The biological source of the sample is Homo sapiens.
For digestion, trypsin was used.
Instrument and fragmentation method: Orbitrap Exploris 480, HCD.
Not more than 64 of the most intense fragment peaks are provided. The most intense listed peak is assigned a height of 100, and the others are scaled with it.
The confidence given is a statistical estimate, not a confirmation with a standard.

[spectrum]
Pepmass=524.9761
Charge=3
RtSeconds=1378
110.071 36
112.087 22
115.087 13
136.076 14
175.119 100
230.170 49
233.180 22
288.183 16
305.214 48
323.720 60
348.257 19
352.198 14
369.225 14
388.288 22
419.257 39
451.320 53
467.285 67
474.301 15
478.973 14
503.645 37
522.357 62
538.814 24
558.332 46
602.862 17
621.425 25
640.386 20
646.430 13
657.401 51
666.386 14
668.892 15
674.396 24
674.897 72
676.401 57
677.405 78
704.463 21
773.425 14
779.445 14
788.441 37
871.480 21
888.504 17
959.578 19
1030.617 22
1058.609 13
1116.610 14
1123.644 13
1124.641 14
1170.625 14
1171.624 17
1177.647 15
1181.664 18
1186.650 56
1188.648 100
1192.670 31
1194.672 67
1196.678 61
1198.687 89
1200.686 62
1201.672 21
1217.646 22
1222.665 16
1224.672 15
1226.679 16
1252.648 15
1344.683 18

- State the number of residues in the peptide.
  The peptide has 8 residues.

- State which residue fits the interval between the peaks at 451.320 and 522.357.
  The gap is 71.037, which matches alanine (A), residue mass 71.037.

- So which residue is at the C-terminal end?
  K (lysine).

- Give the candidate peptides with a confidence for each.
  1. [+304.2071]-NRVMM[+15.9949]VAK[+304.2071] [0.90]
2. [+304.2071]-NRVM[+15.9949]MVAK[+304.2071] [0.10]

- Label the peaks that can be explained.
  112.087,immonium R-NH3
288.183,b2²⁺
305.214,whole tag
419.257,b1
451.320,y1
503.645,p-CH4SO³⁺
522.357,y2
558.332,b2-NH3
621.425,y3
646.430,a3
657.401,b3-NH3
704.463,y4-CH4SO
788.441,b4-NH3
888.504,b5-CH4SO
1058.609,b7-CH4SO

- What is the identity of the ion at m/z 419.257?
  Identity of m/z 419.257: b1 - the first residue (N), charge 1+.

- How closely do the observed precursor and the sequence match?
  The calculated m/z comes out at 524.9785, for an error of -4.6 ppm.